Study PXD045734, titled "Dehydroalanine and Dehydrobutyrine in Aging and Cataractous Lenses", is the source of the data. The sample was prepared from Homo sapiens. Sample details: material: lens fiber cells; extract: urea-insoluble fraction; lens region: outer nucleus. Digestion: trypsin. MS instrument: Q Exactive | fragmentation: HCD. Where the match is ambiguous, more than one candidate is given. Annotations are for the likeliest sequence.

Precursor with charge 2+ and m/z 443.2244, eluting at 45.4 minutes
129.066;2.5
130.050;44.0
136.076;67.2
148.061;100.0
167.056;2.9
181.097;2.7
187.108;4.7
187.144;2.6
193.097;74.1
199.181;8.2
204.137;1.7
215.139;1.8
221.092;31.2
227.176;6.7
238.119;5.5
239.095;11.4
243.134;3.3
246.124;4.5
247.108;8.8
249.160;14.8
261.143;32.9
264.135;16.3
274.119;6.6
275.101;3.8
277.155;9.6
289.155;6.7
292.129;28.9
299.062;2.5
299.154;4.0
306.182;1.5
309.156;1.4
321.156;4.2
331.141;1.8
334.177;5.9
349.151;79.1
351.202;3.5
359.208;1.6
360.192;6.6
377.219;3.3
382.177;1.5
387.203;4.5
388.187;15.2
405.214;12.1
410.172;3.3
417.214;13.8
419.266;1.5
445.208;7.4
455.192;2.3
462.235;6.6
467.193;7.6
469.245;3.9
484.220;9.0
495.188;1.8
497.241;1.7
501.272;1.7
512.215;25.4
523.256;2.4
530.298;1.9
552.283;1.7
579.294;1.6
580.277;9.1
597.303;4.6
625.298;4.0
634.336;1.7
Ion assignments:
- y1-H2O, 130.050
- immonium Y, 136.076
- y1, 148.061
- a2, 193.097
- int LL-CO, 199.181
- b2, 221.092
- int LL, 227.176
- y2-H2O, 243.134
- int YL-CO, 249.160
- y2, 261.143
- int YQ-CO, 264.135
- int YL, 277.155
- int YQ, 292.129
- a3, 321.156
- b3-H2O, 331.141
- b3, 349.151
- int QYL, 405.214
- int YQY, 455.192
- a4, 484.220
- b4-NH3, 495.188
- b4, 512.215
- a5, 597.303
- b5, 625.298
Top hit: GYQYLLE
Estimated probability: 0.45
Lower-ranked matches: GYQYILE (0.45)